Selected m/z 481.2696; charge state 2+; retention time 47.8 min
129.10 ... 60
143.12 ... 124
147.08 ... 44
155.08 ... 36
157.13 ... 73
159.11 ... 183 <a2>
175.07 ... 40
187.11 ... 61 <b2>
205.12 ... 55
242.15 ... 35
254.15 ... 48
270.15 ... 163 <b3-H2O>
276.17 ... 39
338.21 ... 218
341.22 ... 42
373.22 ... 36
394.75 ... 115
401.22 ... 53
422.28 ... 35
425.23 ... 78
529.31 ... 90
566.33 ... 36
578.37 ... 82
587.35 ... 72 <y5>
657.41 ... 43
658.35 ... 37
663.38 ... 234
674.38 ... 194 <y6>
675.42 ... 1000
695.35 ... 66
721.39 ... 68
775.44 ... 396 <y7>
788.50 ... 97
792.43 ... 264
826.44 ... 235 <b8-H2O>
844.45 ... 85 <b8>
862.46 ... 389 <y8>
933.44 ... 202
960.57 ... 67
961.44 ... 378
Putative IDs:
* VSTSARLEV	very strong
Precursor error: +0.7 ppm | Matched intensity: 32% | Bond coverage: 5 of 8 | Source protein: Obscurin (OBSCN, Q5VST9) | Residues the ladder does not order: A5-E8

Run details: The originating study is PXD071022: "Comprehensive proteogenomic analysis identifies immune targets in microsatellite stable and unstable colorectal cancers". The sample comes from Homo sapiens. The sample: material: primary tumor tissue (colon); clinical group: gastrointestinal stromal tumor; extract: HLA class I peptides (W6/32 immunoprecipitation). Digestion: none; peptides measured without protease treatment. Instrument: Orbitrap Ascend.